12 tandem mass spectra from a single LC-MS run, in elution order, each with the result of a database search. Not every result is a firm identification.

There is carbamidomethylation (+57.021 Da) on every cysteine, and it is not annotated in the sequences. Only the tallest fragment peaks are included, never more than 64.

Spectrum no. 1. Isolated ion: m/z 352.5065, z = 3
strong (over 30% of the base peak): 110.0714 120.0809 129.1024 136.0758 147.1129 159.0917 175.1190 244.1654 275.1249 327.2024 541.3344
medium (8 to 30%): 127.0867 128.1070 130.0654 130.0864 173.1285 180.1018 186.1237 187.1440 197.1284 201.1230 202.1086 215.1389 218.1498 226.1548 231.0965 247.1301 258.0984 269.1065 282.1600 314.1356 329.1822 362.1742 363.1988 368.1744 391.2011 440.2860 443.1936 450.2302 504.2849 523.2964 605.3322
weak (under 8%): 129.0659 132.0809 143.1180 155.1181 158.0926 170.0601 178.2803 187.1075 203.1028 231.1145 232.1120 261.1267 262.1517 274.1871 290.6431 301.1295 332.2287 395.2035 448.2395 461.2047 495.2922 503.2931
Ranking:
1) HHWFTEAK | secure, 99%
Marked peaks: imm(H) (110.0714), imm(F) (120.0809), y1-H2O+ (129.1024), y1-NH3+ (130.0864), y1+ (147.1129), imm(W) (159.0917), y2-NH3+ (201.1230), y2+ (218.1498), a2+ (247.1301), b2+ (275.1249), y3-H2O+ (329.1822), y6++ (391.2011), b3-H2O+ (443.1936), y4+ (448.2395), b3+ (461.2047)

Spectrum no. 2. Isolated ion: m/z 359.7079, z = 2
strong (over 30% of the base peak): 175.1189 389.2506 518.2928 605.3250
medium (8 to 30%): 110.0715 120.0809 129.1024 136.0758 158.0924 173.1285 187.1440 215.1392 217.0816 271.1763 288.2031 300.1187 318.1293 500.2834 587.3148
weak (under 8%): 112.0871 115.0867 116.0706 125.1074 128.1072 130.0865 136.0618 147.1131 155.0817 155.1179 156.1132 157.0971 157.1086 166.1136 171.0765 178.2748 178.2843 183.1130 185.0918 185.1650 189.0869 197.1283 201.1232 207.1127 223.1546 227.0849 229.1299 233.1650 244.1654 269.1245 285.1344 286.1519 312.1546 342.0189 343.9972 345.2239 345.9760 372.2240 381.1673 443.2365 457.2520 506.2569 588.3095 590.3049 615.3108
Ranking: no reliable match

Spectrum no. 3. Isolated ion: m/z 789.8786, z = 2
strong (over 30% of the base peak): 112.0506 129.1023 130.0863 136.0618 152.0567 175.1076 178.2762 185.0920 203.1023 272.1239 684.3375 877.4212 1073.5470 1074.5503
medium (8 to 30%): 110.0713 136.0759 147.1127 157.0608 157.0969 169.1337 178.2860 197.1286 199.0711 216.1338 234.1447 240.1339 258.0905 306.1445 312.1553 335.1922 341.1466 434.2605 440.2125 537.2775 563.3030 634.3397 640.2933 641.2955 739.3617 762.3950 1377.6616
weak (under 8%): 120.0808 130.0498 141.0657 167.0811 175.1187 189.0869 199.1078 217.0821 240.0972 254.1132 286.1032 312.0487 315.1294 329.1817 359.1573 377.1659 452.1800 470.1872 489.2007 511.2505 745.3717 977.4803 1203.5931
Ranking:
1) TTSSEPVDQAEVTSK | secure, 99%
Marked peaks: y1-H2O+ (129.1023), y1-NH3+ (130.0863), y1+ (147.1127), a2+ (175.1076), b2-H2O+ (185.0920), b2+ (203.1023), y2-H2O+ (216.1338), y2+ (234.1447), b3-H2O+ (272.1239), PVD internal (312.1553), DQA internal (315.1294), y3+ (335.1922), b4-H2O+ (359.1573), b4+ (377.1659), y4+ (434.2605), PVDQ internal (440.2125), PVDQA internal (511.2505), y10++ (537.2775), y5+ (563.3030), y6+ (634.3397), PVDQAE internal (640.2933), y7-NH3+ (745.3717), y7+ (762.3950), y8+ (877.4212), y10+ (1073.5470)

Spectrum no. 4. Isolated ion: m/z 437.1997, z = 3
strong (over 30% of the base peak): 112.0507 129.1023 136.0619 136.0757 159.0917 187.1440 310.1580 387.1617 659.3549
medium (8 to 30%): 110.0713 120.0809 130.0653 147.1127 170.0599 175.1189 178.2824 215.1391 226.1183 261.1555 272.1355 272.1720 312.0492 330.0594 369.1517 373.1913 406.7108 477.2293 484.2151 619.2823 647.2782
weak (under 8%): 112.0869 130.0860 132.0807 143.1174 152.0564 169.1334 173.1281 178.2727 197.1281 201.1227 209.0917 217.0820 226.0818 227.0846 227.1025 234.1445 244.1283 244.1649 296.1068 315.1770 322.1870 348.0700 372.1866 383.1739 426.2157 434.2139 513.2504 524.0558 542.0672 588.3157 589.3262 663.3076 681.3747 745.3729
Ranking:
1) RDDPYWSENK | secure, 99%
Marked peaks: imm(R-NH3) (112.0869), y1-H2O+ (129.1023), y1-NH3+ (130.0860), imm(Y) (136.0757), y1+ (147.1127), imm(W) (159.0917), y2-NH3+ (244.1283), y2+ (261.1555), b2+ (272.1355), b3-H2O+ (369.1517), y3-H2O+ (372.1866), b3+ (387.1617), y4+ (477.2293), b4+ (484.2151), a5+ (619.2823), b5+ (647.2782), y5+ (663.3076)

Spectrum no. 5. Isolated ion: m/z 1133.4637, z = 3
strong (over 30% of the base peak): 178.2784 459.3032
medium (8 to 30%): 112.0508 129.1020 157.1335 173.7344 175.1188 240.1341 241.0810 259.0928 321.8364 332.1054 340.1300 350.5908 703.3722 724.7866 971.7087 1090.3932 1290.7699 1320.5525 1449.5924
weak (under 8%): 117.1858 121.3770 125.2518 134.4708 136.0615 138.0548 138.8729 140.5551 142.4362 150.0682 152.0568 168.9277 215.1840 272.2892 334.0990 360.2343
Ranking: unassigned

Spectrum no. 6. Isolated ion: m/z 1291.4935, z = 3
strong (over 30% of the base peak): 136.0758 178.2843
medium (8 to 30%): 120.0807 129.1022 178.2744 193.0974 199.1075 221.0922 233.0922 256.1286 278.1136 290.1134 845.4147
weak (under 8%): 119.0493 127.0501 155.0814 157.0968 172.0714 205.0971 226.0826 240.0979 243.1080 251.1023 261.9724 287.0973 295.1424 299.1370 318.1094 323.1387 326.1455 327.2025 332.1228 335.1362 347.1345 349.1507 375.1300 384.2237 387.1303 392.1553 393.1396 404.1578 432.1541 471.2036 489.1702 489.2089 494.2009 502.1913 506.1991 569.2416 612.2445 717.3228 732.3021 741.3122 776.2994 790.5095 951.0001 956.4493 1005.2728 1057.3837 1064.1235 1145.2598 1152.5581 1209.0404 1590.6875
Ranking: no confident match

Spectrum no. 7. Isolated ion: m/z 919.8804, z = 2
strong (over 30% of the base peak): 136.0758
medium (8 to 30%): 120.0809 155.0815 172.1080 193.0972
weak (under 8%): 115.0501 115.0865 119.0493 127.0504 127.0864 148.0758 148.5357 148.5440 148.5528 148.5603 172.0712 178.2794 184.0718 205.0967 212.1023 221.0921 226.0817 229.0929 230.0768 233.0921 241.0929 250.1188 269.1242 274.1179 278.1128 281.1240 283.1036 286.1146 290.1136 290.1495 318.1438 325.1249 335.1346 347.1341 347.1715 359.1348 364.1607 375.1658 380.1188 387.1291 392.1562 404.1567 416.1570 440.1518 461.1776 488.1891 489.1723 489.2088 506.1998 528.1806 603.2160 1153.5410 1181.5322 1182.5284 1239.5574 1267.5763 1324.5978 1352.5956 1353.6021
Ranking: unassigned

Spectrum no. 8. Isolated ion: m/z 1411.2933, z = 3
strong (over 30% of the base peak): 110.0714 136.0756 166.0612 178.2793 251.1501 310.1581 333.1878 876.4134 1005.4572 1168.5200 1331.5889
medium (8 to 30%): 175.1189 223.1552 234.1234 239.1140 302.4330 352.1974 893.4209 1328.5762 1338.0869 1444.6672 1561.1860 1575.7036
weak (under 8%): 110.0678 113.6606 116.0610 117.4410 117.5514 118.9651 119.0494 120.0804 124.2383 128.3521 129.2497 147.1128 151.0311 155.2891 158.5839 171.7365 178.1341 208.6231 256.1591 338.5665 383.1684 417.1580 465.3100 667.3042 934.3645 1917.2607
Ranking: no confident match

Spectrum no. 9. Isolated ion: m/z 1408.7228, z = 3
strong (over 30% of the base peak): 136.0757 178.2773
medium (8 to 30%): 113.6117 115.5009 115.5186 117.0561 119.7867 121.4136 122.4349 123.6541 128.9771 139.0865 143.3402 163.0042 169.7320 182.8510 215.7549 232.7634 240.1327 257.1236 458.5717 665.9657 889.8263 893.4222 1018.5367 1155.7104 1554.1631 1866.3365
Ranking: unassigned

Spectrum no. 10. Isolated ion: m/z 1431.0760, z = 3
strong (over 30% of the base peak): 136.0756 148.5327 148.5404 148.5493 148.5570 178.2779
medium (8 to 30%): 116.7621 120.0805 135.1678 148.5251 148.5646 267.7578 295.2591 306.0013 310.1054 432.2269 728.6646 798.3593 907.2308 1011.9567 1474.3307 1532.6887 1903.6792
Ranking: unassigned

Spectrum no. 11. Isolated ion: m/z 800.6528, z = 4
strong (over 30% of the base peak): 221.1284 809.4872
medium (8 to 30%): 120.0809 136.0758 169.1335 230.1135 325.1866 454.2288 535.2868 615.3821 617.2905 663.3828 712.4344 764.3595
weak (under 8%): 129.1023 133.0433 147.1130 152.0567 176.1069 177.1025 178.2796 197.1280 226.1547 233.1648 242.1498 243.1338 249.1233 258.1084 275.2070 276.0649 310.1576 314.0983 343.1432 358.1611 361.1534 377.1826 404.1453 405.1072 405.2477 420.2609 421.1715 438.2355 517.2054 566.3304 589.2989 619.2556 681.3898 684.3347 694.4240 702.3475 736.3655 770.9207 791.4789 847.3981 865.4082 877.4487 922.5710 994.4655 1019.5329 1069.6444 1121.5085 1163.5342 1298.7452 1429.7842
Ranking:
1) TFPVQEYFLEDCIQMTQFIPPPKDKK | probable, 90%
Marked peaks: imm(F) (120.0809), y1-H2O+ (129.1023), imm(C(cam)) (133.0433), imm(Y) (136.0758), y1+ (147.1130), PV-CO internal (169.1335), PV internal (197.1280), a2+ (221.1284), PK internal (226.1547), TQ internal (230.1135), IQ internal (242.1498), LE internal (243.1338), b2+ (249.1233), QE internal (258.1084), y2+ (275.2070), DC internal (276.0649), PVQ internal (325.1866), QMT-H2O internal (343.1432), LED internal (358.1611), QMT internal (361.1534), TQF internal (377.1826), EDC internal (405.1072), y7++ (405.2477), PPPK internal (420.2609), QEY internal (421.1715), PPKD internal (438.2355), PVQE internal (454.2288), DCIQ internal (517.2054), PPPKD internal (535.2868), PPKDK internal (566.3304), y5+ (615.3821), PVQEY internal (617.2905), PPPKDK internal (663.3828), b6-H2O+ (684.3347), y6-H2O+ (694.4240), b6+ (702.3475), y6+ (712.4344), PVQEYF internal (764.3595), y7-H2O+ (791.4789), y7+ (809.4872), b7-H2O+ (847.3981), b7+ (865.4082), y8+ (922.5710), b8-H2O+ (994.4655), y9+ (1069.6444), y11+ (1298.7452), y12+ (1429.7842)

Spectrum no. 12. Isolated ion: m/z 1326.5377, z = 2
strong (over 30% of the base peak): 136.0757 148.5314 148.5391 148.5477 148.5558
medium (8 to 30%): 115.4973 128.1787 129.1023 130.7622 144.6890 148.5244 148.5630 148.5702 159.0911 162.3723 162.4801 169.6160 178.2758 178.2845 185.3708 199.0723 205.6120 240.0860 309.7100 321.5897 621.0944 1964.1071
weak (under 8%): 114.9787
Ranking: none found

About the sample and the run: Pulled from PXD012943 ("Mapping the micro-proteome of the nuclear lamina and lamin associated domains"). The sample was taken from Mus musculus. Nuclei isolated, lysed in urea, trypsin digested, biotinylated peptides enriched with anti-biotin antibody (BioSITe), C18 desalted; nanoLC-MS/MS on Orbitrap Fusion Lumos, 95 min gradient, HCD. The digest was prepared with trypsin. Fragmentation method: HCD.